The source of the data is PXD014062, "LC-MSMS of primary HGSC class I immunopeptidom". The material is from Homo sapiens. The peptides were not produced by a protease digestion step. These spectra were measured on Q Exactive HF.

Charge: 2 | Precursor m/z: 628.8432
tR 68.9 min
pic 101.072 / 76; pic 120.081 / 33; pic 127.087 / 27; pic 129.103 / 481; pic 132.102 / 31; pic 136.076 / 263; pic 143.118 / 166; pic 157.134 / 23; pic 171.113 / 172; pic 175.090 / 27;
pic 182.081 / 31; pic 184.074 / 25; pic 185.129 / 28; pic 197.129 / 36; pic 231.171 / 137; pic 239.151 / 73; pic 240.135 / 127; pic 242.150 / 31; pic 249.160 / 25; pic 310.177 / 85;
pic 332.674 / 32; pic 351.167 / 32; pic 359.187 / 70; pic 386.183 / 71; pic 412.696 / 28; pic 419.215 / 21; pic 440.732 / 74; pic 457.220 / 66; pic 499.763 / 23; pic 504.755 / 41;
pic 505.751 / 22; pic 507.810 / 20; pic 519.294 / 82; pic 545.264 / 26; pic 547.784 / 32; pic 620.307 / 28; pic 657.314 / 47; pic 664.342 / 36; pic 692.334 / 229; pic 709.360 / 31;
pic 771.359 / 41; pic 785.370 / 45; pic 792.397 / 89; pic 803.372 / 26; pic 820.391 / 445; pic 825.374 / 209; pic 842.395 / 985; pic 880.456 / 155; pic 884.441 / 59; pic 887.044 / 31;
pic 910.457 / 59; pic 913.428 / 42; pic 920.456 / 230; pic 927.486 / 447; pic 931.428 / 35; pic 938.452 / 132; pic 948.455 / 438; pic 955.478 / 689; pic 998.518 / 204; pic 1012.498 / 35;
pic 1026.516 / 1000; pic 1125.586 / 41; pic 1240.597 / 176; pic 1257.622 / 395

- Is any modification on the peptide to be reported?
  Modifications to report: none.

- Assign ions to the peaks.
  [(132.102, "y1 +L"), (231.171, "y2 +V"), (657.314, "b6"), (785.370, "b7 +Q"), (842.395, "b8 +G"), (955.478, "b9 +I"), (1026.516, "b10 +A"), (1125.586, "b11 +V"), (825.374, "b8-NH3"), (412.696, "b8-H2O²⁺"), (938.452, "b9-NH3"), (504.755, "b10-H2O²⁺"), (927.486, "a9"), (998.518, "a10"), (242.150, "GIA internal"), (101.072, "immonium Q")]

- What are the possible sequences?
  1. APRMSNQGIAVL: 99%

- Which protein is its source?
  Kelch-like protein 22 (KLHL22, Q53GT1), residues 336 to 347.

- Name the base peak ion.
  The ion b10 gives the peak at m/z 1026.516; it corresponds to the first 10 residues (APRMSNQGIA), charge 1+.

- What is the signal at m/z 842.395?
  The ion b8 gives the peak at m/z 842.395; it corresponds to the first 8 residues (APRMSNQG), charge 1+.